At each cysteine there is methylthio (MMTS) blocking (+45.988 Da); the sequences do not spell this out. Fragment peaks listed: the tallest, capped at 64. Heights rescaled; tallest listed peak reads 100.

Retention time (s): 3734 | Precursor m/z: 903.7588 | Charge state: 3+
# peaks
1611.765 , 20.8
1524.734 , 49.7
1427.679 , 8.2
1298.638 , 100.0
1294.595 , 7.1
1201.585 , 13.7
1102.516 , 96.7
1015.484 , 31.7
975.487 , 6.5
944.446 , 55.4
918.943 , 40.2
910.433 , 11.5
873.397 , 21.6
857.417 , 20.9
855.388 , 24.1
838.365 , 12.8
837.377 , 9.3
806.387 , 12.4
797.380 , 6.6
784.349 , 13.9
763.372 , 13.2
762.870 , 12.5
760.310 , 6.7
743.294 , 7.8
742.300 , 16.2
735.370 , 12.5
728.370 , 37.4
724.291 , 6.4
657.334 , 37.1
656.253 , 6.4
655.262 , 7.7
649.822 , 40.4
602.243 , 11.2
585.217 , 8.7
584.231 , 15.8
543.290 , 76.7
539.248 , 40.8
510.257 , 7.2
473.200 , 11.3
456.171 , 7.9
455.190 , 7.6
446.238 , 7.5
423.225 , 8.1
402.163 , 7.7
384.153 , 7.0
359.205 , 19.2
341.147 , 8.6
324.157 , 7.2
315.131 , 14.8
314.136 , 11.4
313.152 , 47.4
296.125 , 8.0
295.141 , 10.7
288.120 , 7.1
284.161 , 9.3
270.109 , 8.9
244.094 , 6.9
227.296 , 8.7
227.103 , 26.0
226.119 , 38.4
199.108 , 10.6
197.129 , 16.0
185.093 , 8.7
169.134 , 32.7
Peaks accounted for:
359.21: y3
446.24: y4
543.29: y5
657.33: y6
728.37: y7
857.42: y8
944.45: y9
1015.48: y10
1102.52: y11
1201.59: y12
1298.64: y13
649.82: y13++
1427.68: y14
1524.73: y15
762.87: y15++
1611.77: y16
806.39: y16++
918.94: y18++
975.49: y19++
288.12: b3
473.20: b5
602.24: b6
760.31: b8
873.40: b9
797.38: y16-H2O++
910.43: y18-NH3++
270.11: b3-H2O
341.15: b4-H2O
455.19: b5-H2O
456.17: b5-NH3
584.23: b6-H2O
585.22: b6-NH3
656.25: b7-NH3
742.30: b8-H2O
855.39: b9-H2O
169.13: internal PV-CO
185.09: internal SP
197.13: internal PV
199.11: internal PE-CO
226.12: internal PQ
227.10: internal PE
244.09: internal NE
284.16: internal PVS
295.14: internal PQS-H2O
296.13: internal SPE-H2O
313.15: internal PQS
314.14: internal SPE
315.13: internal ANE
324.16: internal PEP
402.16: internal SANE
423.23: internal PEPV
510.26: internal PEPVS
539.25: internal PQSPE
763.37: y15++ isotope
Leading candidate: EASANEASLPQSPEPVSASEANPSPSR
How sure: 99%
Calculated mass: 2708.2525 Da
Precursor mass error: +0.7 ppm
Matched intensity: 93%
Organism: Arabidopsis thaliana
Observed mass: 2708.255 Da
Order taken from the database: E1-S3, A4-N5, A7-S8, P10-Q11, P25-R27

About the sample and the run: Sample species: Arabidopsis thaliana. Digestion enzyme: trypsin. The measurements used Orbitrap Exploris 480 as the mass spectrometer and HCD for fragmentation.